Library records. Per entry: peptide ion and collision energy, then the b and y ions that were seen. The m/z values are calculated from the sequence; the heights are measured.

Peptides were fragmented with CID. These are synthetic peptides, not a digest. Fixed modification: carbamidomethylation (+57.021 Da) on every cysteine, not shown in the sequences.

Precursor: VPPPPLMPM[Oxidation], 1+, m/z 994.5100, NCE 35
1. 394.146 = 2% y3
2. 488.287 = 3% b5
3. 507.231 = 4% y4
4. 601.371 = 9% b6
5. 604.283 = 3% y5
6. 701.336 = 7% y6
7. 732.411 = 40% b7
8. 798.389 = 100% y7
9. 829.464 = 37% b8
10. 895.442 = 23% y8

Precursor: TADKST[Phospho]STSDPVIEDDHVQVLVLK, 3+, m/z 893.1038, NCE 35
1. 260.197 = 3% y2
2. 288.119 = 3% b3
3. 342.634 = 2% b6(2+)
4. 350.242 = 1% y6(2+)
5. 359.265 = 4% y3
6. 386.150 = 2% b7(2+)
7. 399.776 = 2% y7(2+)
8. 416.214 = 5% b4
9. 436.673 = 1% b8(2+)
10. 468.305 = 11% y8(2+)
11. 472.349 = 8% y4
12. 503.246 = 8% b5
13. 525.819 = 5% y9(2+)
14. 537.703 = 3% b10(2+)
15. 571.418 = 5% y5
16. 583.332 = 10% y10(2+)
17. 586.229 = 21% b11(2+)
18. 635.764 = 3% b12(2+)
19. 647.854 = 10% y11(2+)
20. 684.260 = 6% b6
21. 692.306 = 6% b13(2+)
22. 699.476 = 17% y6
23. 704.396 = 18% y12(2+)
24. 753.930 = 4% y13(2+)
25. 756.827 = 7% b14(2+)
26. 771.292 = 7% b7
27. 798.545 = 27% y7
28. 802.456 = 100% y14(2+)
29. 814.340 = 5% b15(2+)
30. 859.970 = 6% y15(2+)
31. 871.854 = 12% b16(2+)
32. 872.340 = 12% b8
33. 903.486 = 5% y16(2+)
34. 935.604 = 6% y8
35. 940.383 = 7% b17(2+)
36. 954.010 = 7% y17(2+)
37. 959.372 = 11% b9
38. 989.917 = 9% b18(2+)
39. 997.526 = 55% y18(2+)
40. 1050.631 = 6% y9
41. 1053.947 = 3% b19(2+)
42. 1074.399 = 31% b10
43. 1088.033 = 5% y19(2+)
44. 1103.481 = 17% b20(2+)
45. 1131.549 = 14% y20(2+)
46. 1160.023 = 4% b21(2+)
47. 1165.658 = 9% y10
48. 1171.451 = 2% b11
49. 1195.596 = 4% y21(2+)
50. 1209.557 = 8% b22(2+)
51. 1253.110 = 2% y22(2+)
52. 1266.099 = 8% b23(2+)
53. 1270.520 = 6% b12
54. 1294.700 = 26% y11
55. 1383.604 = 2% b13
56. 1407.784 = 8% y12
57. 1506.853 = 1% y13
58. 1512.646 = 2% b14
59. 1603.905 = 2% y14
60. 1742.700 = 1% b16

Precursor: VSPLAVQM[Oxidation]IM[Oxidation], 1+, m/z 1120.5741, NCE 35
1. 426.173 = 3% y3
2. 468.282 = 2% b5
3. 554.231 = 17% y4
4. 567.350 = 5% b6
5. 653.300 = 9% y5
6. 695.409 = 10% b7
7. 724.337 = 11% y6
8. 842.444 = 32% b8
9. 934.474 = 100% y8
10. 955.528 = 89% b9
11. 1021.506 = 3% y9